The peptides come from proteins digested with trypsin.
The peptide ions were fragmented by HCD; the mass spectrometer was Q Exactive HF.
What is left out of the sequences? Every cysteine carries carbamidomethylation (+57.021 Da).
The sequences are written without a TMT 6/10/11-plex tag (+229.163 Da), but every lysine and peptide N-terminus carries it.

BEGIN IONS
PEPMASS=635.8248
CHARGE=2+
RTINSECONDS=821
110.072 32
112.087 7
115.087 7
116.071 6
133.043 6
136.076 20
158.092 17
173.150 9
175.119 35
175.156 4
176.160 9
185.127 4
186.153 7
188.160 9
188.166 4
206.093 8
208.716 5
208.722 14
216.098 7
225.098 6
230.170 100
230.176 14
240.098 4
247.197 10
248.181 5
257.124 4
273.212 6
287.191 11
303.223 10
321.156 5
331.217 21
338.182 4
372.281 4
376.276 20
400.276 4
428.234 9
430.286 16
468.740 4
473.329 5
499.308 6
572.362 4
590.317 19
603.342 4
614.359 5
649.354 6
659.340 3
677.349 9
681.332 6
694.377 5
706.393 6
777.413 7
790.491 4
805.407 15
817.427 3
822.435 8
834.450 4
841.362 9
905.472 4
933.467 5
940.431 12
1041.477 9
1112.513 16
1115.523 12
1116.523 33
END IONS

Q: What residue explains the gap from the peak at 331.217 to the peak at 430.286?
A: The distance between the peaks is 99.069, which fits the residue mass of valine (V), 99.068.

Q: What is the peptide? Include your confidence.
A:
- TVCSQQYR, 99%

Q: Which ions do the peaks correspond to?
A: imm. R-NH3 (112.087); imm. C(cam) (133.043); imm. Y (136.076); y(1)-NH3 (158.092); y(1) (175.119); intact tag (230.170); a(1) (303.223); y(2)-NH3 (321.156); b(1) (331.217); y(2) (338.182); b(2) (430.286); b(3) (590.317); a(4) (649.354); b(4)-H2O (659.340); b(4) (677.349); y(5) (681.332); a(5) (777.413); b(5) (805.407); y(6) (841.362); a(6) (905.472); b(6) (933.467); y(7) (940.431)

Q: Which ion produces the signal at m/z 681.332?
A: For m/z 681.332, the assignment is y(5): the last 5 residues (SQQYR), charge 1+.

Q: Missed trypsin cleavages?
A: Zero.

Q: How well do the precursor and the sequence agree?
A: By calculation the m/z is 635.8242, which means an error of +0.9 ppm.

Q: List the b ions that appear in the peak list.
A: b1, b2, b3, b4, b5 and b6.